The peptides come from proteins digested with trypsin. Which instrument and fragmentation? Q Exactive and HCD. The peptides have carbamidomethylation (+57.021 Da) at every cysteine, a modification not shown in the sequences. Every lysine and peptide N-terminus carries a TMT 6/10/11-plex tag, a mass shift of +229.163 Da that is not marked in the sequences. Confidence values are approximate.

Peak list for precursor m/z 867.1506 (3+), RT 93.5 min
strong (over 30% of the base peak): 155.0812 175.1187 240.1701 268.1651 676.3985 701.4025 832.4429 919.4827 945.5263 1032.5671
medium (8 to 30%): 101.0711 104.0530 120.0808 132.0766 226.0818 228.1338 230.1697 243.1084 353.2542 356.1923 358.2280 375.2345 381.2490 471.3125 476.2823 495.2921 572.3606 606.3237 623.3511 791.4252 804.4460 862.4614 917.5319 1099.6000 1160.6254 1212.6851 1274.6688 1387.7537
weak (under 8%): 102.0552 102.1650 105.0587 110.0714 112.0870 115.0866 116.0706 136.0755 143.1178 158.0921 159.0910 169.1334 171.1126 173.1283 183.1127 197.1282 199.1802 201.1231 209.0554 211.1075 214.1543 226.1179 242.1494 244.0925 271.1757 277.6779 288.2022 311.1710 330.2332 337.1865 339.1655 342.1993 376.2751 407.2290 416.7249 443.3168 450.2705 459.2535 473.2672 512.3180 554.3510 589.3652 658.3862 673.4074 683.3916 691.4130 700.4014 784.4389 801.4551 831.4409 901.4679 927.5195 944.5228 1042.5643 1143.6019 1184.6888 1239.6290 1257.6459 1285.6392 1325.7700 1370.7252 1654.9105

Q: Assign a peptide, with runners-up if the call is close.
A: QLTEMLPGILNQLGADSLTSLR (0.99)

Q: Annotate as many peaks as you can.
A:
175.1187  y1 +R
288.2022  y2 +L
375.2345  y3 +S
476.2823  y4 +T
589.3652  y5 +L
676.3985  y6 +S
791.4252  y7 +D
862.4614  y8 +A
919.4827  y9 +G
1032.5671  y10 +L
1160.6254  y11 +Q
1274.6688  y12 +N
1387.7537  y13 +L
1654.9105  y16 +PGI
358.2280  b1 +Q
471.3125  b2 +L
572.3606  b3 +T
701.4025  b4 +E
832.4429  b5 +M
945.5263  b6 +L
1099.6000  b8 +PG
1212.6851  b9 +I
1325.7700  b10 +L
158.0921  y1-NH3
271.1757  y2-NH3
459.2535  y4-NH3
658.3862  y6-H2O
901.4679  y9-H2O
1143.6019  y11-NH3
1257.6459  y12-NH3
1370.7252  y13-NH3
554.3510  b3-H2O
683.3916  b4-H2O
927.5195  b6-H2O
330.2332  a1
443.3168  a2
673.4074  a4
804.4460  a5
917.5319  a6
1184.6888  a9
143.1178  int(GI-CO)
155.0812  int(PG)
171.1126  int(GI)
173.1283  int(SL-CO)
183.1127  int(SL-H2O)
201.1231  int(SL)
214.1543  int(QL-CO)
228.1338  int(LN)
242.1494  int(QL)
243.1084  int(NQ)
244.0925  int(GAD)
268.1651  int(LPG)
356.1923  int(LNQ)
381.2490  int(LPGI)
495.2921  int(PGILN)
623.3511  int(PGILNQ)
101.0711  imm(Q)
102.0552  imm(E)
104.0530  imm(M)
112.0870  imm(R-NH3)
230.1697  cleaved tag

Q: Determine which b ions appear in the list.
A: b1, b2, b3, b4, b5, b6, b8, b9 and b10.